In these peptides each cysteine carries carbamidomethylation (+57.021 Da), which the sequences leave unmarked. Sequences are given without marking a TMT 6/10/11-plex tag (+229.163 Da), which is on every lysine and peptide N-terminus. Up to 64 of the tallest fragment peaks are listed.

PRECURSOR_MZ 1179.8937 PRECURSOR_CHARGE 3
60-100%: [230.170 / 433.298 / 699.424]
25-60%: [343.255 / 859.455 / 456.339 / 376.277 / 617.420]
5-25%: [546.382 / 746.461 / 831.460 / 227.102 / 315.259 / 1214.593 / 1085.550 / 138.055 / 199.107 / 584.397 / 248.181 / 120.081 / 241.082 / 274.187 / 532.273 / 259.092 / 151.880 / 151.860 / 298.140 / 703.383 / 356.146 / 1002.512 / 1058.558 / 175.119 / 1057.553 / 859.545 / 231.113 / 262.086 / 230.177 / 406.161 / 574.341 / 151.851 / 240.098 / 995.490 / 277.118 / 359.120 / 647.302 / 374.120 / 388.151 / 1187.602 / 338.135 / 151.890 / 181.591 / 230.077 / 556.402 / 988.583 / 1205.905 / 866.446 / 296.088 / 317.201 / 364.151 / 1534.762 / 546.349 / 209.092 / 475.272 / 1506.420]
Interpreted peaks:
y1 +K: 376.277
y2 +G: 433.298
y3 +I: 546.382
y4 +A: 617.420
y5 +E: 746.461
y6 +I: 859.545
y7 +E: 988.583
b1 +I: 343.255
b2 +L: 456.339
b3 +Q: 584.397
b4 +D: 699.424
b5 +C: 859.455
b7 +PE: 1085.550
b8 +E: 1214.593
a1: 315.259
a3: 556.402
a5: 831.460
a7: 1057.553
int(PE-28): 199.107
int(PE-18): 209.092
int(PE): 227.102
int(ND): 230.077
int(EE-18): 241.082
int(EE): 259.092
int(M[+15.9949]N): 262.086
int(FE): 277.118
int(PEA): 298.140
int(PEE-18): 338.135
int(PEE): 356.146
int(NDE): 359.120
int(DEE): 374.120
int(FEE-18): 388.151
int(FEE): 406.161
immonium F: 120.081
cleaved tag: 230.170
a7 iso1: 1058.558
Interpretation: ILQDCPEEPEAM[+15.9949]NDEEQFEEIEAIGK
Match confidence: very high
Monoisotopic mass: 3536.6580 Da
Explained intensity: 76%
Protein's organism: Rattus norvegicus

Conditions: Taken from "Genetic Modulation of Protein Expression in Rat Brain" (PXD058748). Taxon: Rattus norvegicus. Sample details: material: whole brain. Protein digestion was performed with trypsin. The instrument in this experiment was Orbitrap Fusion; ions were fragmented by HCD.